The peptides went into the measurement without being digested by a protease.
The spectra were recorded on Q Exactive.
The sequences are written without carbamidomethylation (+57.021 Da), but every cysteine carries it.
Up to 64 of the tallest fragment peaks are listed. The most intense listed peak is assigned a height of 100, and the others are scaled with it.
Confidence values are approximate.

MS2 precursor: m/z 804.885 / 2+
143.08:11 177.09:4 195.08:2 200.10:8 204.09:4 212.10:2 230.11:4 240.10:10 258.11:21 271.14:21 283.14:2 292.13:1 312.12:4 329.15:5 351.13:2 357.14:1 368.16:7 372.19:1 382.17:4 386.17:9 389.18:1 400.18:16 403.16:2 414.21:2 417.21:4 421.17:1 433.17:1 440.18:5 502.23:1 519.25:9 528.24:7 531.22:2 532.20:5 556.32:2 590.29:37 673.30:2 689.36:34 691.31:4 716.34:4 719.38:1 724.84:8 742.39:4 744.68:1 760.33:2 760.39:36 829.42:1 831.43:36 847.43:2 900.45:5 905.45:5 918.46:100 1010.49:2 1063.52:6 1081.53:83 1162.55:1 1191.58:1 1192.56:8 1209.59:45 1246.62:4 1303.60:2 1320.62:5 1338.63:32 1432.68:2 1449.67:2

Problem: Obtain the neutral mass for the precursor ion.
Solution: Mass (neutral) 1607.755 Da, computed as (m/z − 1.00728) × 2.

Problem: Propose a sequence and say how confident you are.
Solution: AAQEQYSAAVARGESA (near certain)

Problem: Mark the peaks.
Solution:
918.46  y10
1081.53  y11
1209.59  y12
590.29  y6
760.39  y8
831.43  y9
689.36  y7
1338.63  y13
271.14  b3
258.11  int. QE
400.18  b4
143.08  b2
240.10  int. QE-H2O
519.25  y5
386.17  int. QEQ
724.84  y14-H2O(2+)
200.10  int. AQ
1192.56  y12-NH3
368.16  int. QEQ-H2O
528.24  b5
1063.52  y11-H2O
900.45  y10-H2O
329.15  int. AQE
1320.62  y13-H2O
742.39  y8-H2O
177.09  y2
230.11  int. SAA
691.31  b6
382.17  b4-H2O
1246.62  b12
403.16  int. EQY-H2O
212.10  int. SAA-H2O
414.21  int. ARGE
673.30  b6-H2O
760.33  b7-H2O
1449.67  y14-NH3
1432.68  b14
1191.58  y12-H2O
372.19  y8-NH3(2+)
292.13  int. QY
421.17  int. EQY
502.23  y5-NH3

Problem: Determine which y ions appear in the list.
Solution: y2, y5, y6, y7, y8, y9, y10, y11, y12 and y13.

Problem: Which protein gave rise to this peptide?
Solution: Inter-alpha-trypsin inhibitor heavy chain H4 (ITIH4, Q3T052, Bos taurus), residues 101 to 116.